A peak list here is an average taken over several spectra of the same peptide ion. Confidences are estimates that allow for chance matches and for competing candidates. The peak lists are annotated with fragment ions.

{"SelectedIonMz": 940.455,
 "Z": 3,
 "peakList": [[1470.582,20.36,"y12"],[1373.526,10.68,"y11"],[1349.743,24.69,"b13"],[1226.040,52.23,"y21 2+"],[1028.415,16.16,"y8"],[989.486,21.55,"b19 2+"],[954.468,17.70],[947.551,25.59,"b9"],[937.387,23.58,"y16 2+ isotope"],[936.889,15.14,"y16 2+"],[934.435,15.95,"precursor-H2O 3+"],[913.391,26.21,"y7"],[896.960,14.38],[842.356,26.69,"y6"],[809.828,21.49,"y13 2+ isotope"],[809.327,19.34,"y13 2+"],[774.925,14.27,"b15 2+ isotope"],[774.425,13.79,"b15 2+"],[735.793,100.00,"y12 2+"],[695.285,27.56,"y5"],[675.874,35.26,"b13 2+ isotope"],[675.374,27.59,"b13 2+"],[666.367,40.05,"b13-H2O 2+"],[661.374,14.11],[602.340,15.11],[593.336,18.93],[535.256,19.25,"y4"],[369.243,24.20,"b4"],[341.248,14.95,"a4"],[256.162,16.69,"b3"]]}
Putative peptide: VGVIPDRPLPASFPTDEDAFC(cam)SC(cam)LR, 0.99
Molecular formula: C123H191N33O39S2
Calculated monoisotopic mass: 2818.3418 Da
Backbone bonds with an ion: 12 of 24

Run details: The sample comes from Zea mays. The method of fragmentation was CID.